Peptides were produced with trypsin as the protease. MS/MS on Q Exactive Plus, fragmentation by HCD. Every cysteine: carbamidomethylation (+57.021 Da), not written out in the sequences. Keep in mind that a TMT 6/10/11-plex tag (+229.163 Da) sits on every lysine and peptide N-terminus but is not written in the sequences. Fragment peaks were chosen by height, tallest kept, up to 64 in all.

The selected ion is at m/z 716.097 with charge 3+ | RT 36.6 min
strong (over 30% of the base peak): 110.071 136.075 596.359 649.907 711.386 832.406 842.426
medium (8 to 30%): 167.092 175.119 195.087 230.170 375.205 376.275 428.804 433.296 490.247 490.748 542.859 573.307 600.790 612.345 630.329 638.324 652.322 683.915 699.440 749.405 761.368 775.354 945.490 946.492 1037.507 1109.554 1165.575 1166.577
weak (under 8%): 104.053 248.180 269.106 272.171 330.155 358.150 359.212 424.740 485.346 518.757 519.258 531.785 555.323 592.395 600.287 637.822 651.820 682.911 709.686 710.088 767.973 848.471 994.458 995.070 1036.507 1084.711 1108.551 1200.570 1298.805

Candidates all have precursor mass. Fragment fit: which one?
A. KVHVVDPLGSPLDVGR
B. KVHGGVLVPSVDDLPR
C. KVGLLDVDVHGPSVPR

C, that is, KVGLLDVDVHGPSVPR.

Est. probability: 0.99
Explained peaks: y1 at 175.119, y2 at 272.171, y5 at 555.323, y6 at 612.345, y7 at 749.405, y7^2 at 375.205, y8 at 848.471, y8^2 at 424.740, y10^2 at 531.785, b4^2 at 428.804, b5^2 at 485.346, b6 at 1084.711, b6^2 at 542.859, b7^2 at 592.395, b8 at 1298.805, b8^2 at 649.907, b9^2 at 699.440, b10^2 at 767.973, y9-H2O at 945.490, prec-H2O^3 at 710.088, imm(H) at 110.071, intact tag at 230.170, y9-H2O 13C at 946.492
Another precursor seems to contribute: EVDGMAIYGHMDYGK, charge 3, m/z 715.36; its peaks: y1 at 376.275, y2 at 433.296, b3 at 573.307, y3 at 596.359, b4 at 630.329, y4 at 711.386, b5 at 761.368, b6 at 832.406, y5 at 842.426, y7 at 1036.507, b8 at 1108.551, b9 at 1165.575